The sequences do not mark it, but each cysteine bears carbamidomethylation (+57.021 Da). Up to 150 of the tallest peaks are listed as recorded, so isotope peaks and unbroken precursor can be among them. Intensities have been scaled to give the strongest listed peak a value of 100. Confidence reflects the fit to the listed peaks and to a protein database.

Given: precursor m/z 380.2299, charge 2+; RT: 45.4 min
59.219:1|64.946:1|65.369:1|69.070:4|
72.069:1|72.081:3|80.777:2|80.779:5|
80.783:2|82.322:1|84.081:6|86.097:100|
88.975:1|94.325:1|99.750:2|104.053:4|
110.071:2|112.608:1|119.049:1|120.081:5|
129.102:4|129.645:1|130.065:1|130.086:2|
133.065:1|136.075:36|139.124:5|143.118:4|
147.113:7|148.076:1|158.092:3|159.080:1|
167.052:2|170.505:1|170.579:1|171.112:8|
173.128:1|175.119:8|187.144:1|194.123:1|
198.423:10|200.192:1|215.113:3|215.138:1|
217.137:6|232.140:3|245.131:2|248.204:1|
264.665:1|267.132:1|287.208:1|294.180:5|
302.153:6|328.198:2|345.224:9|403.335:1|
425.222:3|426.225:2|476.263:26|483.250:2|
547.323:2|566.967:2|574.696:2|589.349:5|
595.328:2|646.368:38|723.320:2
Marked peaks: y(1) +R 175.119 | y(2) +G 232.140 | y(3) +L 345.224 | y(4) +M 476.263 | y(5) +I 589.349 | y(6) +G 646.368 | b(2) +IG 171.112 | y(1)-NH3 158.092 | y(2)-NH3 215.113 | y(3)-NH3 328.198 | a(2) 143.118 | int IM-CO 217.137 | int IM 245.131 | int GIM 302.153 | imm. L/I 86.097 | imm. M 104.053
Interpretation: IGIMLGR
Match confidence: 99%
Formula: C33H62N10O8S
Error: -2.7 ppm
Bonds covered: 6 of 6
Protein match: Nuclear protein localization, putative (C4Q7T4)
Protein's organism: Schistosoma mansoni
Neutral mass: 758.445 Da
Order taken from the database: none

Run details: The origin of the sample is Schistosoma mansoni. Experimental condition: material: esophageal fragment of adult worm; time: adult, 45 days after mouse infection. Protease used: trypsin. Note that the instrument was Q Exactive HF.